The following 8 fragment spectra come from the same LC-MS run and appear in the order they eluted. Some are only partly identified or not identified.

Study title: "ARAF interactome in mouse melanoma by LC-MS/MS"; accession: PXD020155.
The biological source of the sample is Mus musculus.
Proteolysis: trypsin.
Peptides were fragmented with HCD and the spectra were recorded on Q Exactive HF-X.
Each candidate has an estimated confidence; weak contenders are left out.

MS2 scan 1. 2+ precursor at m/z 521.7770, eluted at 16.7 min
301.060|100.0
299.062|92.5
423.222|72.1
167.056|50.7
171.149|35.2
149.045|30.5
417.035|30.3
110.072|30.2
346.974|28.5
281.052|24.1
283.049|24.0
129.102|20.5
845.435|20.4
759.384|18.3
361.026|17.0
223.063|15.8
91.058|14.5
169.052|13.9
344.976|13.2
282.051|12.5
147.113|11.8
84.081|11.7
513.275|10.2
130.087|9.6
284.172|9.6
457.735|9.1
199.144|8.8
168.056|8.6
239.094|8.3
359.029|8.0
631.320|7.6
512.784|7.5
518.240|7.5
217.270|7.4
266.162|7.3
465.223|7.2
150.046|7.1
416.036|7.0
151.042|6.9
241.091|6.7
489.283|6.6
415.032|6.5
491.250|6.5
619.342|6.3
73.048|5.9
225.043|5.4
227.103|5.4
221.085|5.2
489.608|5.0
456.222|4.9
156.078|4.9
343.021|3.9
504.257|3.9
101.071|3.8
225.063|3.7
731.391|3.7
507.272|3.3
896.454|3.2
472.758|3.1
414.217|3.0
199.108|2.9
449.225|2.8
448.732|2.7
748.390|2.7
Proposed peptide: RMTEIQHK
How sure: good
Theoretical neutral mass: 1041.5389 Da; Organism: Mus musculus
Matched peaks:
84.081 Imm-K-NH3
101.071 Imm-Q
110.072 Imm-H
129.102 y1-H2O
130.087 y1-NH3
147.113 y1
266.162 y2-H2O
284.172 y2
518.240 b4
631.320 b5
731.391 a6
759.384 b6

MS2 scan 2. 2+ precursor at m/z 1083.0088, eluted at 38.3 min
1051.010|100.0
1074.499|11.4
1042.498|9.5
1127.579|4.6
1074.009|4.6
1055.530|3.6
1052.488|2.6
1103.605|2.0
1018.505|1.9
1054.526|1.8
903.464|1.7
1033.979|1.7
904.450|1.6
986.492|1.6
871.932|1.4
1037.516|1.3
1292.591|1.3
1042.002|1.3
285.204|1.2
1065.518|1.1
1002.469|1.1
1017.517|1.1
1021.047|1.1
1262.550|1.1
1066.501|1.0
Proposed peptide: RKPM[Oxidation]SQEEMEFIQRGGPE
How sure: tentative
Matched peaks:
285.204 b2
903.464 y8
1002.469 b8
1051.010 parent-CH4SO(2+)
1074.009 parent-H2O(2+)
1074.499 parent-NH3(2+)
1262.550 b10
1292.591 y11

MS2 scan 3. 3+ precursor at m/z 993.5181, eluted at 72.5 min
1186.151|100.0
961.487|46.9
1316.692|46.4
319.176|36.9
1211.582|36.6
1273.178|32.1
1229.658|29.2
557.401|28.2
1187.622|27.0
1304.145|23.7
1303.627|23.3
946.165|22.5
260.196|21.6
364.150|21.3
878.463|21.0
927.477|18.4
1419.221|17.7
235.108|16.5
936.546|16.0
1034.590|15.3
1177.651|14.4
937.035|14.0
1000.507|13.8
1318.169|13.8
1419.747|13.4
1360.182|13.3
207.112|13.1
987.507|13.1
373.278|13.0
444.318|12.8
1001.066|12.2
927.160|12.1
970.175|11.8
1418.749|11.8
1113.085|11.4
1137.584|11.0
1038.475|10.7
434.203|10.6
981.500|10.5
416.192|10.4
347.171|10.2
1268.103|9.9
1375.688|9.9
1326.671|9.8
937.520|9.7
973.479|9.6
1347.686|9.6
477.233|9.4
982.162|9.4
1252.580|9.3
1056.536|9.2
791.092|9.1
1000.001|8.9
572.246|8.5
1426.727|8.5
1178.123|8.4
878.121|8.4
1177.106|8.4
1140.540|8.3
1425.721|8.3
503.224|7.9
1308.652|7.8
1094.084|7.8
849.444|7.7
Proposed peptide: AAGFSSSPSWEGRKGPQTLSFQDIALLK
How sure: good
Theoretical neutral mass: 2977.5298 Da; Organism: Mus musculus
Matched peaks:
207.112 int(FS-CO)
235.108 int(FS)
260.196 y2
319.176 a4
347.171 b4
373.278 y3
416.192 b5-H2O
434.203 b5
444.318 y4
503.224 b6-H2O
557.401 y5
936.546 y17(2+)
946.165 y26(3+)
987.507 parent-H2O(3+)
1001.066 y18(2+)
1034.590 y9
1094.084 y19(2+)
1177.651 y21-NH3(2+)
1186.151 y21(2+)
1211.582 b23(2+)
1229.658 y22(2+)
1268.103 b24(2+)
1273.178 y23(2+)
1303.627 b25(2+)
1316.692 y24(2+)
1360.182 b26(2+)
1418.749 y26(2+)

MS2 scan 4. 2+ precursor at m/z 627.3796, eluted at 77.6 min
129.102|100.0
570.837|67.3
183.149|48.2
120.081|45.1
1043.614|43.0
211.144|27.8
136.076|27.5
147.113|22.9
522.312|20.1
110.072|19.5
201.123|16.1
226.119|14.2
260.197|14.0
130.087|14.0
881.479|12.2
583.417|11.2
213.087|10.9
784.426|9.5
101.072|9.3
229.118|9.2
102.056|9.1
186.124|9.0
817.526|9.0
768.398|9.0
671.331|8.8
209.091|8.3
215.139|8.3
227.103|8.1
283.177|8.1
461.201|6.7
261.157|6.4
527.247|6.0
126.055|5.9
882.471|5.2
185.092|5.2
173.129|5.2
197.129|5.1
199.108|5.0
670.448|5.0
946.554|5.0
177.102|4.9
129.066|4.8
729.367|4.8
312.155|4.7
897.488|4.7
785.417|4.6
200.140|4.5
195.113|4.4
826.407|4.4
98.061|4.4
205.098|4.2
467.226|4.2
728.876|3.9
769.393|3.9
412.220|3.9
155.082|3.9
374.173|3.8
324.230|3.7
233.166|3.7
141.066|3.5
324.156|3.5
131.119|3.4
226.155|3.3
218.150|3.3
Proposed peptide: LPPEFSPLIIK
How sure: firm
Theoretical neutral mass: 1252.7431 Da; Organism: Mus musculus
Matched peaks:
102.056 Imm-E
120.081 Imm-F
129.102 y1-H2O
130.087 y1-NH3
147.113 y1
183.149 a2
185.092 int(SP)
195.113 int(PP)
199.108 int(PE-CO)
209.091 int(PE-H2O)
211.144 b2
227.103 int(PE)
260.197 y2
324.156 int(PPE)
324.230 int(PLI)
374.173 int(PEF)
461.201 int(PEFS)
522.312 y9(2+)
570.837 y10(2+)
583.417 y5
670.448 y6
671.331 b6
768.398 b7
817.526 y7
881.479 b8
946.554 y8
1043.614 y9

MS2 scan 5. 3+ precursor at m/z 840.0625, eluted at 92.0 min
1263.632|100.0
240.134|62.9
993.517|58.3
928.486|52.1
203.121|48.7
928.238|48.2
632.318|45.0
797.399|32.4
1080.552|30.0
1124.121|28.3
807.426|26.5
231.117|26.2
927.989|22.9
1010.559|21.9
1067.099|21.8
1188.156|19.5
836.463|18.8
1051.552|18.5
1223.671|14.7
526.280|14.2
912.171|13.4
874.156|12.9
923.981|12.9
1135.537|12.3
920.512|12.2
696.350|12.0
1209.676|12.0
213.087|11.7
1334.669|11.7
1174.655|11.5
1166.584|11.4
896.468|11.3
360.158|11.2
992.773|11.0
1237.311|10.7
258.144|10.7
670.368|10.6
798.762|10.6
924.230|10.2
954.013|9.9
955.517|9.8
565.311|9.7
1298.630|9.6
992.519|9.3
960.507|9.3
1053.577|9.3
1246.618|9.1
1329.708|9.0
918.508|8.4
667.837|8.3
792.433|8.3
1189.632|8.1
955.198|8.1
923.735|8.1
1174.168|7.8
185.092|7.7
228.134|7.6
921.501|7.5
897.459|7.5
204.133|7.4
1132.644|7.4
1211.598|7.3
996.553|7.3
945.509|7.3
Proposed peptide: SSTESLMNLEQSMSPVTMATFAR
How sure: good
Theoretical neutral mass: 2517.1549 Da; Organism: Mus musculus
Matched peaks:
565.311 y5
696.350 y6
797.399 y7
896.468 y8
993.517 y9
1080.552 y10
1211.598 y11
1298.630 y12

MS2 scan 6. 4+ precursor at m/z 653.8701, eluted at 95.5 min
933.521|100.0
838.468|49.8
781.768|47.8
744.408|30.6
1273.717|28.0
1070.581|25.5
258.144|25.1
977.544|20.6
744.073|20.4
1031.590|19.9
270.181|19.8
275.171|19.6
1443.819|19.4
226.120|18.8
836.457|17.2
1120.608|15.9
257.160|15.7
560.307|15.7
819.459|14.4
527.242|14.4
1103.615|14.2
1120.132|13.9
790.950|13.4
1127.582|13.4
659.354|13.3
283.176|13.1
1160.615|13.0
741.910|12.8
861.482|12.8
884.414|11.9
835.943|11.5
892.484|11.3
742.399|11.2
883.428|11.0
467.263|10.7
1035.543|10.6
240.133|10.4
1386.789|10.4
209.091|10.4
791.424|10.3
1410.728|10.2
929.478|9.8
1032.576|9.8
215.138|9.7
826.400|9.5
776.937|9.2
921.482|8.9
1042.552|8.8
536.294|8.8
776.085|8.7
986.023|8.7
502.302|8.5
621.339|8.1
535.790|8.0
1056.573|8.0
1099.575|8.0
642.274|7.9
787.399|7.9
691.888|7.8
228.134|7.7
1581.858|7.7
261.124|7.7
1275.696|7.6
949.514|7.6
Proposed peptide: VGILTLRDYVLELGHPYLWVQK
How sure: firm
Theoretical neutral mass: 2611.4526 Da; Organism: Mus musculus
Matched peaks:
215.138 int(LT)
228.134 int(VQ)
257.160 y2-H2O
258.144 y2-NH3
261.124 int(PY)
270.181 b3
275.171 y2
467.263 y7(2+)
535.790 y8(2+)
536.294 y8(2+) M+1
659.354 int(PYLWV)
741.910 y12(2+)
744.073 y18(3+)
744.408 y18(3+) M+1
781.768 y19(3+)
819.459 y20(3+)
836.457 y6
838.468 y21(3+)
921.482 y15-H2O(2+)
933.521 y7
1031.590 b9
1056.573 y17-NH3(2+)
1070.581 y8
1120.132 b19(2+)

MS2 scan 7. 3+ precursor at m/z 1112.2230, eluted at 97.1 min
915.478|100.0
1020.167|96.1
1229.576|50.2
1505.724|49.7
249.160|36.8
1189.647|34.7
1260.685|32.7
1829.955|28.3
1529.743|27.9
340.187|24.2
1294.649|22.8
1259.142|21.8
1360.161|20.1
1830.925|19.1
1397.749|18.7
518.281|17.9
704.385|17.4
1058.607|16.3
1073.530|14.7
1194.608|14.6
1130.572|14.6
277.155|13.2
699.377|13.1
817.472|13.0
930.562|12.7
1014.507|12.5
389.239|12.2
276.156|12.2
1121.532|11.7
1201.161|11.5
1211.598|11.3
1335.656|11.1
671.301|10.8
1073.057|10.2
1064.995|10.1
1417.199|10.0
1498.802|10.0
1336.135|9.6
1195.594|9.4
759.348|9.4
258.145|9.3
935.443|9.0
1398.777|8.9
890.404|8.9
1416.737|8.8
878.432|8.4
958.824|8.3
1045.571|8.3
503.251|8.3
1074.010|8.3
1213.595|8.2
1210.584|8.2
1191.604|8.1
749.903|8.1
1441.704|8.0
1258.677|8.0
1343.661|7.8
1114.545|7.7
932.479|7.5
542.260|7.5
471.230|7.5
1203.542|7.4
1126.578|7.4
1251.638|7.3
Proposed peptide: YLPELMAEKDSLDPSFTHAMQLLSVEIEK
How sure: firm
Theoretical neutral mass: 3333.6513 Da; Organism: Mus musculus
Matched peaks:
249.160 a2
258.145 y2-H2O
276.156 y2
277.155 b2
340.187 int(LPE)
389.239 y3
471.230 int(PELM)
503.251 b4
518.281 y4
699.377 y12(2+)
704.385 y6
749.903 y13(2+)
817.472 y7
915.478 y16(2+)
930.562 y8
1058.607 y9
1064.995 b19-NH3(2+)
1073.057 y19(2+)
1073.530 b19(2+)
1130.572 y20(2+)
1189.647 y10
1194.608 y21(2+)
1259.142 y22(2+)
1260.685 y11
1294.649 y23(2+)
1360.161 y24(2+)
1397.749 y12
1416.737 y25(2+)
1498.802 y13
1505.724 b13
1529.743 y27(2+)
1829.955 y16

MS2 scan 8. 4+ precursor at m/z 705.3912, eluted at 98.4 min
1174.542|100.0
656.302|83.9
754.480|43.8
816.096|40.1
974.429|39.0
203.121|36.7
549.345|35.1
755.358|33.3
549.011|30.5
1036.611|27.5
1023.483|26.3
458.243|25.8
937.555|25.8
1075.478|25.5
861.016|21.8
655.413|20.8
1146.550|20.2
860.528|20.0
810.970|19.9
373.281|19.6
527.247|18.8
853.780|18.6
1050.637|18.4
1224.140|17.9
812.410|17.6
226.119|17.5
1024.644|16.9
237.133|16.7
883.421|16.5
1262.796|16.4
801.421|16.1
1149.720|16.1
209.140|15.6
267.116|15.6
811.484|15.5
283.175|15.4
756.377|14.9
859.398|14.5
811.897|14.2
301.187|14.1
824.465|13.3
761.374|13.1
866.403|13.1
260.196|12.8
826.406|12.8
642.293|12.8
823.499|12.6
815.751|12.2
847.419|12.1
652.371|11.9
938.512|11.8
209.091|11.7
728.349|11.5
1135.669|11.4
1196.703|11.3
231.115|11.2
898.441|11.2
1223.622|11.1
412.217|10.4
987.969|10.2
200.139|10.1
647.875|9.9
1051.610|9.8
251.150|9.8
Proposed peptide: DDIMRLDDTVHVVIATPGRILDLIK
How sure: good
Theoretical neutral mass: 2817.5422 Da; Organism: Mus musculus
Matched peaks:
209.140 int(VH-CO)
237.133 int(VH)
260.196 y2
373.281 y3
549.011 y15(3+)
549.345 y15(3+) M+1
647.875 y23(4+)
655.413 y12(2+)
656.302 b11(2+)
754.480 y14(2+)
816.096 b22(3+)
847.419 b15(2+)
853.780 b23(3+)
859.398 b7
974.429 b8
1024.644 y9
1075.478 b9
1146.550 a10
1174.542 b10
1223.622 b22(2+)